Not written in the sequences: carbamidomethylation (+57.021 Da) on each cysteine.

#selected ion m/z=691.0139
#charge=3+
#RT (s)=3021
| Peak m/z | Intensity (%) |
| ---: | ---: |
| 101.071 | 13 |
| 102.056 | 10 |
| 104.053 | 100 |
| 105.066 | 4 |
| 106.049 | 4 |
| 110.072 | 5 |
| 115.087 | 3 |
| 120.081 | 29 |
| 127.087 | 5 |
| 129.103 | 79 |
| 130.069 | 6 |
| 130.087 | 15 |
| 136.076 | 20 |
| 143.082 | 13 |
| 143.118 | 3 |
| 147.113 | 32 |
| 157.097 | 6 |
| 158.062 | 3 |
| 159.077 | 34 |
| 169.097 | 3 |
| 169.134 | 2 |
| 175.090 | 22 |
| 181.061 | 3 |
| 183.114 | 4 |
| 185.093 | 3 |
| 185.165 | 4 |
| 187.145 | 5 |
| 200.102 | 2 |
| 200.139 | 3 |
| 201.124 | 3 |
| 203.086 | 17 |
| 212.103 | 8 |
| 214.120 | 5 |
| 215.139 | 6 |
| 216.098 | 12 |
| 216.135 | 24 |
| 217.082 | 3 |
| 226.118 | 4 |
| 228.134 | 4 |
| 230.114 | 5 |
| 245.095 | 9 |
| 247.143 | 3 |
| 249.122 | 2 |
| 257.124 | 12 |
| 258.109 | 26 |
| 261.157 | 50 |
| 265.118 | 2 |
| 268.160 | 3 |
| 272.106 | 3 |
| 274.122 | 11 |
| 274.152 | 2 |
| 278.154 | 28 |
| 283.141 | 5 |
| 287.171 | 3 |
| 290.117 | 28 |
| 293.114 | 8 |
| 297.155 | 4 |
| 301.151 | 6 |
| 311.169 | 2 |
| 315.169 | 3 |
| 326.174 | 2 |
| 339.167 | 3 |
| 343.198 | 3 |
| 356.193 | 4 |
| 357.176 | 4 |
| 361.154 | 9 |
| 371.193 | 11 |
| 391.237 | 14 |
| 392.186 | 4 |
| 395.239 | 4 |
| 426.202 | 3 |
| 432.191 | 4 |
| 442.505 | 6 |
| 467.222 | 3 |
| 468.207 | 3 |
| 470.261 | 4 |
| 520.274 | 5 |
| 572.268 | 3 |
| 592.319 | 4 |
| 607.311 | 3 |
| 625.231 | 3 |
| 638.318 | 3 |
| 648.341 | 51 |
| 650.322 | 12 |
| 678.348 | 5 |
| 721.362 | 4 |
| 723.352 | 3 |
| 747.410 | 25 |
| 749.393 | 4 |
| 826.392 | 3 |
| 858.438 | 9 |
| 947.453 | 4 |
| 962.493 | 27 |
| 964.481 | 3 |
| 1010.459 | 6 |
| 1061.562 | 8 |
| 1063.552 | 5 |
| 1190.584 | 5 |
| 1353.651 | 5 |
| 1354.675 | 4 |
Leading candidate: SAMAAASKYEVSQVGAEIMK
Confidence in the match: 99%
Modifications: none | Molecular formula: C88H147N23O30S2 | Cleavages seen: 12 of 19 | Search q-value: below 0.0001
Peak identities: 147.113 is y1, 278.154 is y2, 391.237 is y3, 520.274 is y4, 648.341 is y6, 747.410 is y7, 962.493 is y9, 1061.562 is y10, 638.318 is y18+++, 159.077 is b2, 290.117 is b3, 361.154 is b4, 432.191 is b5, 1010.459 is b10, 129.103 is y1-H2O, 130.087 is y1-NH3, 858.438 is y8-NH3, 272.106 is b3-H2O, 115.087 is internal-AA-CO, 143.082 is internal-AA, 157.097 is internal-VG, 175.090 is internal-AM-CO, 200.139 is internal-QV-CO, 203.086 is internal-AM, 212.103 is internal-AAS-H2O, 214.120 is internal-AAA, 216.098 is internal-SQ, 216.135 is internal-SK, 228.134 is internal-QV, 230.114 is internal-AAS, 258.109 is internal-GAE, 265.118 is internal-YE-CO, 274.122 is internal-AMA, 287.171 is internal-ASK, 293.114 is internal-YE, 301.151 is internal-AAAS, 356.193 is internal-QVGA, 357.176 is internal-VGAE, 371.193 is internal-GAEI, 101.071 is imm(Q), 102.056 is imm(E), 104.053 is imm(M), 136.076 is imm(Y)

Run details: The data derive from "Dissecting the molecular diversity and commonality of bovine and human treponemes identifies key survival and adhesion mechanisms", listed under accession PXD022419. Sample details: material: cell pellet. The digest was prepared with trypsin. Acquired on Q Exactive.